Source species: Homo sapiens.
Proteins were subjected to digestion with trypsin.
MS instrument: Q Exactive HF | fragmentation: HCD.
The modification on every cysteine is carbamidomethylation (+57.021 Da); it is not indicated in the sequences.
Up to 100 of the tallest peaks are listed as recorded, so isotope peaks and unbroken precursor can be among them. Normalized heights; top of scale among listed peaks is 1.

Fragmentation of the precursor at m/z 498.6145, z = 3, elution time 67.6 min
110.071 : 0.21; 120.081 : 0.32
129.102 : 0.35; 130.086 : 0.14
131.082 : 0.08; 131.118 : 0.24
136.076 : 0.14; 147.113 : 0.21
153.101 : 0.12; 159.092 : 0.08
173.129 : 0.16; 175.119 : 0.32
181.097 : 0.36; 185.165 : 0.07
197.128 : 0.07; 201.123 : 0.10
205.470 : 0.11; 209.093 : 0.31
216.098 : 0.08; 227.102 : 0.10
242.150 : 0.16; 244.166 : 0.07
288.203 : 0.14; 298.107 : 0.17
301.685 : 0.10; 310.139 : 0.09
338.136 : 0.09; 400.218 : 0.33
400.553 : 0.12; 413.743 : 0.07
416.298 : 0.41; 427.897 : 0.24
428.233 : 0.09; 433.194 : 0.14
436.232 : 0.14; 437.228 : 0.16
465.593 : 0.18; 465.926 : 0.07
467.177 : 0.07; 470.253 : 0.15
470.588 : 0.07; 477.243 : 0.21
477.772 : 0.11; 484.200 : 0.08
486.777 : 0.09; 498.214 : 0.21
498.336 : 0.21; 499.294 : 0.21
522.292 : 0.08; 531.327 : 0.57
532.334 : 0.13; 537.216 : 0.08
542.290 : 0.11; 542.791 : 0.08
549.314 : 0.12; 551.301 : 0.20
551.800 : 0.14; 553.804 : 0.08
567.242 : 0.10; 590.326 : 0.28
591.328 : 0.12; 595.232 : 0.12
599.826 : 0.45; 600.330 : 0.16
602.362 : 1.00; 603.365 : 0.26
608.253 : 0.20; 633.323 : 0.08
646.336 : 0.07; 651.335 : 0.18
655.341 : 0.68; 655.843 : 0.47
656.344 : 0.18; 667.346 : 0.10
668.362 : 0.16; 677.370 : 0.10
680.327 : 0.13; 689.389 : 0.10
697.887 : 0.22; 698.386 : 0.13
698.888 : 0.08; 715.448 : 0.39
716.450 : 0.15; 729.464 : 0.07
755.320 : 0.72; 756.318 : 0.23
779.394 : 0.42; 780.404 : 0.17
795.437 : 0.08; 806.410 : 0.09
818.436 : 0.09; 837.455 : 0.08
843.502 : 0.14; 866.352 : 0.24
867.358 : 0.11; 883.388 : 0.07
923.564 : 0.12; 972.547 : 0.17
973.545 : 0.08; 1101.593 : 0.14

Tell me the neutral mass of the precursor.
M = (m/z − 1.00728) × 3 = 1492.822 Da.

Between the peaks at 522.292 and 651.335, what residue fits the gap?
A residue mass of 129.043, that of glutamate (E), matches the observed gap of 129.043.

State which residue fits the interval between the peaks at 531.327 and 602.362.
The residue matching the gap of 71.035 is alanine (A), residue mass 71.037.

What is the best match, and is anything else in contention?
{"VLT[-18.0106]PEEQLADKLR": 0.90}

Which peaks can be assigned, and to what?
y1 at 175.119, a2 at 185.165, y2 at 288.203, y5++ at 301.685, internal T[-18.0106]PE at 310.139, y10+++ at 400.218, y10+++ isotope at 400.553, y7-NH3++ at 413.743, y3 at 416.298, y11+++ at 427.897, y11+++ isotope at 428.233, y12+++ at 465.593, y12+++ isotope at 465.926, y8-H2O++ at 477.772, internal PEEQ at 484.200, y8++ at 486.777, b5 at 522.292, y4 at 531.327, y4 isotope at 532.334, y9-H2O++ at 542.290, y9-H2O++ isotope at 542.791, y9++ at 551.301, y9++ isotope at 551.800, y10++ at 599.826, y10++ isotope at 600.330, y5 at 602.362, y5 isotope at 603.365, b6-H2O at 633.323, b6 at 651.335, y12++ at 697.887, y12++ isotope at 698.386, y12++ 2nd isotope at 698.888, y6 at 715.448, y6 isotope at 716.450, b7 at 779.394, b7 isotope at 780.404, y7 at 843.502, y8 at 972.547, y8 isotope at 973.545, y9 at 1101.593